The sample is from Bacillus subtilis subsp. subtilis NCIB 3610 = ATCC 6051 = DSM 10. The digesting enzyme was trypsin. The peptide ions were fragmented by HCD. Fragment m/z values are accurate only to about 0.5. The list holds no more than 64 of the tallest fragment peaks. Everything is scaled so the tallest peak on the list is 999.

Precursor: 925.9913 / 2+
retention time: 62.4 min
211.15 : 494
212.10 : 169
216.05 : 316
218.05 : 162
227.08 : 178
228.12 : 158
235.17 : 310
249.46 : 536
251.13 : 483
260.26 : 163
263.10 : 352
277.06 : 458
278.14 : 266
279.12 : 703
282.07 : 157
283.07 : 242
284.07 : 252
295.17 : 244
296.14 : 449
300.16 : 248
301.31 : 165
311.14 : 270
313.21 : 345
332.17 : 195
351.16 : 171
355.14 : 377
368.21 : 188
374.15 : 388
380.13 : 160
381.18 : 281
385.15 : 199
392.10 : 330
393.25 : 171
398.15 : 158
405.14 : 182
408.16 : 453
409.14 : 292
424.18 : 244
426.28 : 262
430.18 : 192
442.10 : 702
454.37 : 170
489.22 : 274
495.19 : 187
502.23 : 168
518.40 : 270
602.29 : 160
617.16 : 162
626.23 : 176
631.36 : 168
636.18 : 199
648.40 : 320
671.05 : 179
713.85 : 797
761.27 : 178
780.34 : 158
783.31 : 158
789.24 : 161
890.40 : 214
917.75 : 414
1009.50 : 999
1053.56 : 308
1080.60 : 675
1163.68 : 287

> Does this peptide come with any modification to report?
No modification to report.

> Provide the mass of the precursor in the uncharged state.
1849.968 Da; that is (m/z − 1.00728) times 2.

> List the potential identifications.
  QSPIPIYYQIMEQLK, near certain, 99%

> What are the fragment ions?
713.85 [y11^2+], 408.16 [b4-H2O], 296.14 [b3-NH3], 313.21 [b3], 648.40 [y5], 216.05 [b2], 426.28 [b4], 295.17 [b3-H2O], 636.18 [b6], 495.19 [a5], 631.36 [y5-NH3], 260.26 [y2], 398.15 [a4]

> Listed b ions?
b2, b3, b4 and b6.

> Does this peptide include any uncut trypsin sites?
No site was missed.

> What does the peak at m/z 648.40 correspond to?
m/z 648.40 is labelled y5, which refers to the last 5 residues (MEQLK), charge 1+.